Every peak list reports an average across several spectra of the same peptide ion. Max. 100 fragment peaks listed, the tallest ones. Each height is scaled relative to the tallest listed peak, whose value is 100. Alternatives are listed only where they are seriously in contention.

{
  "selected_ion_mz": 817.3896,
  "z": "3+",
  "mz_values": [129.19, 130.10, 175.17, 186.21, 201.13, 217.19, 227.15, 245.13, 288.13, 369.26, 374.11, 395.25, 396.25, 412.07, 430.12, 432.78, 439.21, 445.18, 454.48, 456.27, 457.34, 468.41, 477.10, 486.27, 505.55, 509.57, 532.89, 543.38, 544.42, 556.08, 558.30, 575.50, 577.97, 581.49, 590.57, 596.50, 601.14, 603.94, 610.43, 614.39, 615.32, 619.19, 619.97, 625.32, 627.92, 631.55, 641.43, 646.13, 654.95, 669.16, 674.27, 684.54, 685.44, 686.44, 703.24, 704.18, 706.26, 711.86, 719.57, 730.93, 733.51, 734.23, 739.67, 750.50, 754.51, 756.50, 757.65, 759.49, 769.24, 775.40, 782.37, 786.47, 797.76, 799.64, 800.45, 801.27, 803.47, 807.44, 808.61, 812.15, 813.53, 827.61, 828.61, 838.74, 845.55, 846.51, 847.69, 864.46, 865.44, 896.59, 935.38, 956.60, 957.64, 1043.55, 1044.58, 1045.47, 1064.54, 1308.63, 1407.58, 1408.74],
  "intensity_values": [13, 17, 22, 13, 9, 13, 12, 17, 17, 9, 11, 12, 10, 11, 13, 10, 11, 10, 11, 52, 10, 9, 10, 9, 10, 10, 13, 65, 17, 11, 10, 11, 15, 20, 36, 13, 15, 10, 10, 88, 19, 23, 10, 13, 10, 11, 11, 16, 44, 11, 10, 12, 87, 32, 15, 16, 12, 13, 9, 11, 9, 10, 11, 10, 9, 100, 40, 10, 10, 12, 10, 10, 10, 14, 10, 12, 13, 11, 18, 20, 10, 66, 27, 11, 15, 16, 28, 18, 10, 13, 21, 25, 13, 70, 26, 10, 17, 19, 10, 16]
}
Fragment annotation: y1 +R 175.17, y4 +PAL 456.27, y5 +S 543.38, y6 +A 614.39, y7 +A 685.44, y8 +A 756.50, y9 +A 827.61, y10 +E 956.60, y11 +S 1043.55, b9 750.50, b10 +G 807.44, b11 +G 864.46, b11++ 432.78, b12++ +A 468.41, b13 +E 1064.54, b13++ 532.89, b14++ +D 590.57, b15 +E 1308.63, b15++ 654.95, b16 +V 1407.58, b14-H2O++ 581.49, y2 or b3-H2O 288.13, y4 isotope 457.34, y5 isotope 544.42, y6 isotope 615.32, y7 isotope 686.44, y8 isotope 757.65, y9 isotope 828.61, b11 isotope 865.44, y10 isotope 957.64, y11 isotope 1044.58
Leading candidate: APHTTAGGGGGAEDEVSEAAAASPALR (prob. 99%)
Mods: none
Calculated monoisotopic mass: 2449.1470 Da
Matched intensity: 54%
Backbone bonds with an ion: 16 of 26

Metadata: The sample was sourced from Zea mays. Fragmentation: HCD. MS2 resolution: low (0.5 m/z tolerance).